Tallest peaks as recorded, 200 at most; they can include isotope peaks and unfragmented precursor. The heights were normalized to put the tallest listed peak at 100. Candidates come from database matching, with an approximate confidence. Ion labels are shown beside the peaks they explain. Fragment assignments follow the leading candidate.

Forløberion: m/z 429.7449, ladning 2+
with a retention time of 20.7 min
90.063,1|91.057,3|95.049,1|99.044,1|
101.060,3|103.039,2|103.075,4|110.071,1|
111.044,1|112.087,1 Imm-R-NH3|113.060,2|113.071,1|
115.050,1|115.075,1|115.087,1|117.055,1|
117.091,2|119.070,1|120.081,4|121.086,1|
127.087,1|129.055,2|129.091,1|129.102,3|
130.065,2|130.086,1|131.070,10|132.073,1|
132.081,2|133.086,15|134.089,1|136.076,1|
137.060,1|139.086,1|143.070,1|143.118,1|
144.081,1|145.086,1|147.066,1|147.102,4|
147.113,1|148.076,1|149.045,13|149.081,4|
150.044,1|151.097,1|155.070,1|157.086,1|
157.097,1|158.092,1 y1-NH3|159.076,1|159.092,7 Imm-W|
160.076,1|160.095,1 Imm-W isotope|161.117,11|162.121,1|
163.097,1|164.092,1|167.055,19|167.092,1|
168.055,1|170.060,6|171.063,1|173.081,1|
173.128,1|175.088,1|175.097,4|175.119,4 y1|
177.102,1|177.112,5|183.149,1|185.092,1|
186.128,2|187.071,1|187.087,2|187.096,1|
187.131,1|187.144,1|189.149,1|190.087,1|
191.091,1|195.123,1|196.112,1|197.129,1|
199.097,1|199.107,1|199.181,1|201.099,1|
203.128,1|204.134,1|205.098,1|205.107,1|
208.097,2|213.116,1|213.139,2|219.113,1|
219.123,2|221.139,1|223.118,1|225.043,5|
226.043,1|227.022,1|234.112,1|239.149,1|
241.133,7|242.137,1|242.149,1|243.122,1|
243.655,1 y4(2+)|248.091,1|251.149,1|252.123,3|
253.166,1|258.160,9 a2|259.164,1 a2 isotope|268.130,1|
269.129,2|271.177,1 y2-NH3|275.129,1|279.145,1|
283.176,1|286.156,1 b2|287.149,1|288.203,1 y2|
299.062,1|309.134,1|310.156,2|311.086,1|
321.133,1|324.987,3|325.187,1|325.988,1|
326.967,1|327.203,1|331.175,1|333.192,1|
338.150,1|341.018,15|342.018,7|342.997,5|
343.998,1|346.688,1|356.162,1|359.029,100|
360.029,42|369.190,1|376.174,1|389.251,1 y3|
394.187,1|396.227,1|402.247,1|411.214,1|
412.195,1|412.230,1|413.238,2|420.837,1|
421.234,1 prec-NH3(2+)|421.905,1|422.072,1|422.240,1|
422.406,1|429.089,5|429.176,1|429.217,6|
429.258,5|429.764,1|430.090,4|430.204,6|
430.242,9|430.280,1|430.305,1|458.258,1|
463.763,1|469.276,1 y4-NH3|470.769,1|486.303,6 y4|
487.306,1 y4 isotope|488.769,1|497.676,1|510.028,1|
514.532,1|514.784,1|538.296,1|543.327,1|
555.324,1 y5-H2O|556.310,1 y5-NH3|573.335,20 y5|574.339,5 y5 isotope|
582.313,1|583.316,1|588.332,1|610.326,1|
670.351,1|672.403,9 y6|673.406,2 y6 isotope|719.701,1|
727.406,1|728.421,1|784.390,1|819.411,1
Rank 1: WVSPTLR (firm)
Formula: C40H63N11O10; Calculated monoisotopic mass: 857.4759 Da; Precursor error: -0.8 ppm; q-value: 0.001; Organism: Drosophila melanogaster

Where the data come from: Source species: Drosophila melanogaster. Experimental condition: material: ovary; extract: streptavidin-enriched biotinylated peptides. Enzyme used for proteolysis: trypsin. The instrument in this experiment was Orbitrap Eclipse; ions were fragmented by HCD.